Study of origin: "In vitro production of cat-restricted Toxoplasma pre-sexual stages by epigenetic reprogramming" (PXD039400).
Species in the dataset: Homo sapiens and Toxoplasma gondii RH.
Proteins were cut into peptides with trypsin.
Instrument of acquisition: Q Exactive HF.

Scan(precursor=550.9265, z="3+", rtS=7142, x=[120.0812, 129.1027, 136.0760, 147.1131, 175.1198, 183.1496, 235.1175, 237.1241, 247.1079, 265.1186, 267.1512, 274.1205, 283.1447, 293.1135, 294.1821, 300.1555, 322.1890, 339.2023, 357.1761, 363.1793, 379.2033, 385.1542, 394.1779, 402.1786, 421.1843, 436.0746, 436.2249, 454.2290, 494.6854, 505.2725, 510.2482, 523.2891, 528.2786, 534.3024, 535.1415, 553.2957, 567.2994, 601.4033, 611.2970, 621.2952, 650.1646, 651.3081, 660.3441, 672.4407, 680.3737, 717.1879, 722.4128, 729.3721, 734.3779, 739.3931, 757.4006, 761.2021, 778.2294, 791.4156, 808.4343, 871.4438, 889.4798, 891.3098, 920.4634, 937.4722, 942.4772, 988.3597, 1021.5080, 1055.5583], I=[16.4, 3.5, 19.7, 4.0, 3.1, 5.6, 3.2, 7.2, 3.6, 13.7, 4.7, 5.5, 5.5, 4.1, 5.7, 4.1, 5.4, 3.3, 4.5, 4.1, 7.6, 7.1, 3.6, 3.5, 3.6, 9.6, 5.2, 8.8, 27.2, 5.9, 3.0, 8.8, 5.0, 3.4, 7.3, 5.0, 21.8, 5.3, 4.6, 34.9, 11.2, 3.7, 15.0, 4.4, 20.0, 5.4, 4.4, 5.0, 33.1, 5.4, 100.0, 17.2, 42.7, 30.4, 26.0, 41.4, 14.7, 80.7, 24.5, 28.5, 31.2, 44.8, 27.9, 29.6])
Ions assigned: 120.08 = F immonium | 129.10 = y1-H2O | 136.08 = Y immonium | 147.11 = y1 | 363.18 = PHQ internal | 379.20 = y6 2+ | 505.27 = y4-H2O | 510.25 = PHQF internal | 523.29 = y4 | 611.30 = PHQFT internal | 660.34 = y5 | 739.39 = y6-H2O | 757.40 = y6 | 920.46 = y7 | 1021.51 = y8
Putative peptide: GDFFYTYPHQFTK [very high]
Elemental formula: C81H103N17O21
Theoretical neutral mass: 1649.7514 Da
Protein match: Duplicated carbonic anhydrase (BN1205_053880, B9Q161)
Protein positions: 181-193
Neutral mass: 1649.758 Da
Stretches of unproven order: G1-Y5, Q10-T12